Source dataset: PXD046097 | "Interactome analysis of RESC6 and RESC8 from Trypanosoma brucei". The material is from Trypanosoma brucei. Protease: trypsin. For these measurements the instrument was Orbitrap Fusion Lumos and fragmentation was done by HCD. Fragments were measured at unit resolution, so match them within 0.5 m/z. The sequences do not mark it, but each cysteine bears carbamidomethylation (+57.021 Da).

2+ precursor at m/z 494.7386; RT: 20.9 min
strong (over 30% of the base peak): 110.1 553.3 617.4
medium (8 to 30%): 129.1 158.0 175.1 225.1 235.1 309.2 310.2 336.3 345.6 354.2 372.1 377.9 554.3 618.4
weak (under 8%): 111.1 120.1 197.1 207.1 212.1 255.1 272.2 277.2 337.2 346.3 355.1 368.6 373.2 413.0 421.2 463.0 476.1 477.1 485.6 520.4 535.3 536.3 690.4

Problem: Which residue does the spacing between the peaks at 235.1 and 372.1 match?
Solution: For a gap of 137.0, the match is histidine (H), with residue mass 137.1.

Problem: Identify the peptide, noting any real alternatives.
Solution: FSHPTM[+15.9949]PR 99%

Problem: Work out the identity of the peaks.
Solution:
ion	m/z
H immonium	110.1
y1-NH3	158.0
y1	175.1
a2	207.1
b2	235.1
y2-NH3	255.1
y2	272.2
y5++	309.2
b3-H2O	354.2
b3-H2O iso1	355.1
b3	372.1
y6++	377.9
y7++	421.2
y4	520.4
y5	617.4
y5 iso1	618.4

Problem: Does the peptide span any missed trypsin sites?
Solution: No missed sites.

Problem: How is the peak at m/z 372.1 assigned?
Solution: The peak at m/z 372.1 is b3: the first 3 residues (FSH), charge 1+.